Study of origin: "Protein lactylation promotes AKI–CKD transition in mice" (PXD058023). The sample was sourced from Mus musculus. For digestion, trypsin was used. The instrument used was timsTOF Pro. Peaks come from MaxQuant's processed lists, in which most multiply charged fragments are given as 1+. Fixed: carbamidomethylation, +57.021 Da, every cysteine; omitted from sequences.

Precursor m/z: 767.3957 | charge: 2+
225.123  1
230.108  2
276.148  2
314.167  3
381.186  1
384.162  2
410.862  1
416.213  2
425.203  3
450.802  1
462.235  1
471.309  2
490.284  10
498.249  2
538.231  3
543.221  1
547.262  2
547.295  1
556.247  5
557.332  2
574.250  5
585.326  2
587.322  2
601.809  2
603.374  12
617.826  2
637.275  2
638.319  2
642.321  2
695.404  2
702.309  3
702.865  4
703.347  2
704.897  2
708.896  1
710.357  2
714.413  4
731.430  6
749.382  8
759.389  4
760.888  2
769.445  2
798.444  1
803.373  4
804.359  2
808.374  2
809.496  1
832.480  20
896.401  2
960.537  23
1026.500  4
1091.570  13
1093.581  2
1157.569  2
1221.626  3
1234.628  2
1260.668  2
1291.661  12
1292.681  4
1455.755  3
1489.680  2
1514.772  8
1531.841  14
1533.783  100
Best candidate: ELAEMQTQLK(+86.04)EK (85%)
Mods: hydroxyisobutyrylation on K10
Formula: C65H112N16O24S
Calculated monoisotopic mass: 1532.7756 Da
Error: +0.8 ppm
Bonds covered: 9 of 11
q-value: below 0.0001
Taxon: Mus musculus
Precursor neutral mass: 1532.777 Da
Labelled peaks:
225.123,b2-H2O
314.167,b3
425.203,b4-H2O
490.284,y3
556.247,b5-H2O
574.250,b5
585.326,int QLK(+86.04)E
601.809,y9-H2O(2+)
603.374,y4
702.309,b6
702.865,y11(2+)
714.413,y5-NH3
731.430,y5
803.373,b7
832.480,y6
960.537,y7
1026.500,b9-H2O
1091.570,y8
1291.661,y10
1533.783,p